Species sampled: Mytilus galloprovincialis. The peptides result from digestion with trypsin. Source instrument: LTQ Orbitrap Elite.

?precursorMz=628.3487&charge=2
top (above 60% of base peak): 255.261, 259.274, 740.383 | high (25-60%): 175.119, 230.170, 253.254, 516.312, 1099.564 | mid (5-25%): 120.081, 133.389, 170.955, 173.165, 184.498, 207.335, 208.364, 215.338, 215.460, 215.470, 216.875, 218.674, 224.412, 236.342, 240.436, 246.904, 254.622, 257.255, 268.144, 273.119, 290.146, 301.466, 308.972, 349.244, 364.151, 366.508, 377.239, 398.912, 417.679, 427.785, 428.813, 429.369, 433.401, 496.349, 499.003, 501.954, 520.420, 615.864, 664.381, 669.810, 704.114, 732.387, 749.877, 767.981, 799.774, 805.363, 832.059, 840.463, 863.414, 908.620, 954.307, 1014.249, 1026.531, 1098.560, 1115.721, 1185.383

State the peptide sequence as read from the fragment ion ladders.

The precursor appears at m/z 628.3487 with charge 2+; its neutral mass is 1254.683 Da.

y-ion ladder, read starting at the C-terminus, from H2O plus a proton (19.018):
y1 175.119: +156.101 = R
y2 290.146: +115.027 = D
y4 516.312: +226.166 = maybe L/I + L/I
y6 732.387: +216.075 = a gap consistent with D + T, or E + S
What is left from the last y ion to MH+: 523.30 = maybe F + F, after taking off the terminal +229.16

Stepping through the b ions from the N-terminus, beginning from a proton (1.007):
b1 377.239: +376.232 = F with the terminal +229.16
b ion 740.383: +363.144 = a stretch that the mass alone does not identify

From b 377.239, y 732.387 and the neutral mass: 147.07 = F

Together the steps give (+229.16)-FF<216.075><226.166>DR, with each open stretch written as its mass.

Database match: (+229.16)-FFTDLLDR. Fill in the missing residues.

216.075 = TD (calculated 216.075)
226.166 = LL (calculated 226.168)
Its calculated mass is 1254.681 Da, and the precursor gives 1254.683.

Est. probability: 0.95
Interpreted peaks: immonium F (120.08), y1 (175.12), cleaved tag (230.17), y2-NH3 (273.12), y2 (290.15), a1 (349.24), internal FTD (364.15), b1 (377.24), y4 (516.31), y6 (732.39), b4 (740.38)